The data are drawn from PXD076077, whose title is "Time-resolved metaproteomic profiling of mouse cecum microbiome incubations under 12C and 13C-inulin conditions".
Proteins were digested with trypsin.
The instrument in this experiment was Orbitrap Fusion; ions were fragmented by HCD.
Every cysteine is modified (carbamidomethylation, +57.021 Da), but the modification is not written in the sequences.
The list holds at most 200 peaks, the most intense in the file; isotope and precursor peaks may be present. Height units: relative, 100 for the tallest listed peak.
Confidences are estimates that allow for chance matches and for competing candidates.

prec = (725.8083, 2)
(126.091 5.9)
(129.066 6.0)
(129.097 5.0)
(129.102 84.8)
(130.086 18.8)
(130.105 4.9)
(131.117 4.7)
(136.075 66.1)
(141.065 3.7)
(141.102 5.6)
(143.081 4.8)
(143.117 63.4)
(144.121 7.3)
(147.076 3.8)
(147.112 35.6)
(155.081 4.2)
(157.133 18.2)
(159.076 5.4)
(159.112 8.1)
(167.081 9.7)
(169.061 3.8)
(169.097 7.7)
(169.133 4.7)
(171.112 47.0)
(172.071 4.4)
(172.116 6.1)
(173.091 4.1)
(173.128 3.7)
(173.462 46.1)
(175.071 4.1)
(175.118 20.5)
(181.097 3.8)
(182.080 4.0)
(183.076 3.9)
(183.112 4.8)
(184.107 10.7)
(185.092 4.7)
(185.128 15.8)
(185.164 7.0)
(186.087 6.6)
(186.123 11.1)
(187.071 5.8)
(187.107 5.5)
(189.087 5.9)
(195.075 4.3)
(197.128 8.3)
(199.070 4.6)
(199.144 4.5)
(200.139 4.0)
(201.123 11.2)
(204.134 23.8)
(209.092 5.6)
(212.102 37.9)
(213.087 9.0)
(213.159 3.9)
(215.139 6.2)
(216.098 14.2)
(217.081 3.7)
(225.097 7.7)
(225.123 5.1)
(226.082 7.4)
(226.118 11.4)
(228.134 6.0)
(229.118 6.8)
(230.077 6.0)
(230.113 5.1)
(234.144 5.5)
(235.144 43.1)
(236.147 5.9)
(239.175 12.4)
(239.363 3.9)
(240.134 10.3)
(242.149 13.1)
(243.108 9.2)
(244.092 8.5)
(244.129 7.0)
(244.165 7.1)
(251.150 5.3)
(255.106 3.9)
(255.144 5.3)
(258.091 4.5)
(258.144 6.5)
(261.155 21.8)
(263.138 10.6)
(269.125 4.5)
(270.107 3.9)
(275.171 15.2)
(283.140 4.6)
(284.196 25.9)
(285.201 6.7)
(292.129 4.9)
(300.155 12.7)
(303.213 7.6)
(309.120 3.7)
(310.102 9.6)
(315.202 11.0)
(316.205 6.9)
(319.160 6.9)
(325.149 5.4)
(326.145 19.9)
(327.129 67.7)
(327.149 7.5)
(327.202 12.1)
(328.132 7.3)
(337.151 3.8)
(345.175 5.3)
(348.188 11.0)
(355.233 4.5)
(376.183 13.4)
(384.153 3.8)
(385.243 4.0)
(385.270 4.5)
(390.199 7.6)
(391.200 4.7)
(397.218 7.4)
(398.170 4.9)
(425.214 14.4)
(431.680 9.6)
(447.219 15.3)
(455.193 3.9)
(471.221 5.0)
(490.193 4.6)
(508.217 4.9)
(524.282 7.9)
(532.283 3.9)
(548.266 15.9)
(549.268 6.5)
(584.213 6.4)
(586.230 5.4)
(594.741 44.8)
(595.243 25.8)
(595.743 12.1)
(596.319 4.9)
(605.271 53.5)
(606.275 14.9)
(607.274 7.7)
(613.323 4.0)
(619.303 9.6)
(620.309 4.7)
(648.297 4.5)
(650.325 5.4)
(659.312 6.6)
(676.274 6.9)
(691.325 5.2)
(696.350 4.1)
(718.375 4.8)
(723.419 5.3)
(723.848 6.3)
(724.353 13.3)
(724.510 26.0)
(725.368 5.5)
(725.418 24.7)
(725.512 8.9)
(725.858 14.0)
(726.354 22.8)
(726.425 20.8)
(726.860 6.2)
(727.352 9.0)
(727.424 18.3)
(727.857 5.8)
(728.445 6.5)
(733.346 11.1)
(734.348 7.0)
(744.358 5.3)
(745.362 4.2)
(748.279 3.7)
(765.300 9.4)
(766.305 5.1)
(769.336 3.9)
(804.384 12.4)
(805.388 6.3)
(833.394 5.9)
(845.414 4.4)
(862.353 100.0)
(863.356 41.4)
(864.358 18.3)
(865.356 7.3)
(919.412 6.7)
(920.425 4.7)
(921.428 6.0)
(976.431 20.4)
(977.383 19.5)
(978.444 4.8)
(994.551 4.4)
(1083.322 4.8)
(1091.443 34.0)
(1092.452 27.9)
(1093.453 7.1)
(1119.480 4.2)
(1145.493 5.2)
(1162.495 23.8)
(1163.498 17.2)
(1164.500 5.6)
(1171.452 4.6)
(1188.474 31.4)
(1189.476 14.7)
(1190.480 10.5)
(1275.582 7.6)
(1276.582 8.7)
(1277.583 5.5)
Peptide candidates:
1. VYPNDPCPCGSGK	0.98
Chemical formula: C60H91N17O21S2; Precursor error: +0.2 ppm; Cleavages seen: 10 of 12; Measured neutral mass: 1449.602 Da; Residues the ladder does not order: P3-N4, G10-S11
What each peak is: 129.102 is y1-18 | 130.086 is y1-17 | 130.105 is y1-18+i | 136.075 is Y immonium | 147.112 is y1 | 186.123 is y2-18 | 187.107 is y2-17 | 204.134 is y2 | 235.144 is a2 | 236.147 is a2+i | 263.138 is b2 | 327.129 is internal-PND | 328.132 is internal-PND+i | 348.188 is y4 | 431.680 is y8^2 | 490.193 is internal-YPND | 508.217 is y5 | 584.213 is internal-PNDPC | 586.230 is y11-17^2 | 594.741 is y11^2 | 595.243 is y11^2+i | 595.743 is y11^2+2i | 605.271 is y6 | 606.275 is y6+i | 607.274 is y6+2i | 676.274 is y12^2 | 748.279 is y7-17 | 765.300 is y7 | 766.305 is y7+i | 862.353 is y8 | 863.356 is y8+i | 864.358 is y8+2i | 865.356 is y8+3i | 977.383 is y9 | 1171.452 is y11-17 | 1188.474 is y11 | 1189.476 is y11+i | 1190.480 is y11+2i